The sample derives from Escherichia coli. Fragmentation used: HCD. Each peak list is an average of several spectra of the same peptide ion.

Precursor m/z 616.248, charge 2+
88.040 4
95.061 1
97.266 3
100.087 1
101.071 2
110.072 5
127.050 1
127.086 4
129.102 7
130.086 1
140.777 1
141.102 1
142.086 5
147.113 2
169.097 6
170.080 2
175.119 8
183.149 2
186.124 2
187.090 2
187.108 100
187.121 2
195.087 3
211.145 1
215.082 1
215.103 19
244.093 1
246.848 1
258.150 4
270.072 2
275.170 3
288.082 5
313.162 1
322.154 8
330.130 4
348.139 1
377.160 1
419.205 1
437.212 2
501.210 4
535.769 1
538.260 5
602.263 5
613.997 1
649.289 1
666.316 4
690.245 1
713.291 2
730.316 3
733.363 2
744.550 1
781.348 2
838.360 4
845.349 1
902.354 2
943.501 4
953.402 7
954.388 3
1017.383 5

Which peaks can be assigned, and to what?
175.12 -> y1 +R, 322.15 -> y2 +M(+15.99), 501.21 -> y3 +Y(+15.99), 602.26 -> y4 +T, 730.32 -> y5 +Q, 845.35 -> y6 +D, 902.35 -> y7 +G, 1017.38 -> y8 +D, 215.10 -> b2 +DV, 330.13 -> b3 +D, 437.21 -> y3-CH4SO, 538.26 -> y4-CH4SO, 666.32 -> y5-CH4SO, 781.35 -> y6-CH4SO, 838.36 -> y7-CH4SO, 953.40 -> y8-CH4SO, 713.29 -> b7-H2O, 88.04 -> a1, 187.11 -> a2, 244.09 -> int. DQ, 288.08 -> int. DGD, 101.07 -> imm. Q

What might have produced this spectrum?
1) DVDGDQTY(+15.99)M(+15.99)R (very strong, 99%)

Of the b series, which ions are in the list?
b2 and b3.

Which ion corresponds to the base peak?
m/z: 187.108 | Ion: a2 | Description: the first 2 residues (DV), charge 1+, minus CO

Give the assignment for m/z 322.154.
The m/z 322.154 peak is y2, meaning the last 2 residues (MR), charge 1+.

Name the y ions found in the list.
y1, y2, y3, y4, y5, y6, y7 and y8.